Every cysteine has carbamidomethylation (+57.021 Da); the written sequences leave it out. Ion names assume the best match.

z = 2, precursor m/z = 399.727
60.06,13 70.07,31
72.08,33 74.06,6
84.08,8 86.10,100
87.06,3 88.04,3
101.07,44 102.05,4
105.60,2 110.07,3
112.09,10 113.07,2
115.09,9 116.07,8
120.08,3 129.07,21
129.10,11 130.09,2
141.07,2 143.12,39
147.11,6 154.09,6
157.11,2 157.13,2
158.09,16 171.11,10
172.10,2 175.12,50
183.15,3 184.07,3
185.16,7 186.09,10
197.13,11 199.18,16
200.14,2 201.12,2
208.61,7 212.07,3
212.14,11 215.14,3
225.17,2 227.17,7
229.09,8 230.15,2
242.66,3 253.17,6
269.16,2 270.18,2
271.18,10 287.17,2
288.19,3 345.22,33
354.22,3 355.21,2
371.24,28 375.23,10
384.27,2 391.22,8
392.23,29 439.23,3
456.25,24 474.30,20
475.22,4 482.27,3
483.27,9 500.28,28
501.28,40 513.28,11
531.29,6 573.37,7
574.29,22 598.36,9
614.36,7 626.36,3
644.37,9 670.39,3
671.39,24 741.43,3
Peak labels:
y1 +R	175.12
y3 +PV	371.24
y4 +E	500.28
y6 +GI	670.39
y7 +A	741.43
b2 +GA	129.07
b3 +G	186.09
y1-H2O	157.11
y3-NH3	354.22
y4-H2O	482.27
a2	101.07
a3	158.09
GI-CO internal	143.12
GI internal	171.11
PV internal	197.13
Imm-P	70.07
Imm-V	72.08
Imm-L/I	86.10
Imm-E	102.05
Imm-R-NH3	112.09
Rank 1: GAGIEPVR
Probability correct: 98%
Formula: C34H59N11O11
Calculated mass: 797.4396 Da
Bond coverage: 6 of 7
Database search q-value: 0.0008
Protein: Dihydrolipoamide dehydrogenase (RAM_10650, A0A9R0U7K6)
Protein positions: 95-102
Protein's organism: Amycolatopsis mediterranei
Observed mass: 797.439 Da
Stretches of unproven order: P6-V7

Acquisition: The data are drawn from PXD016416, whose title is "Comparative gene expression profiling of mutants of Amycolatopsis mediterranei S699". Source species: Amycolatopsis mediterranei S699. Recorded for this sample: material: cells. Digestion: trypsin. The measurements were made on Q Exactive.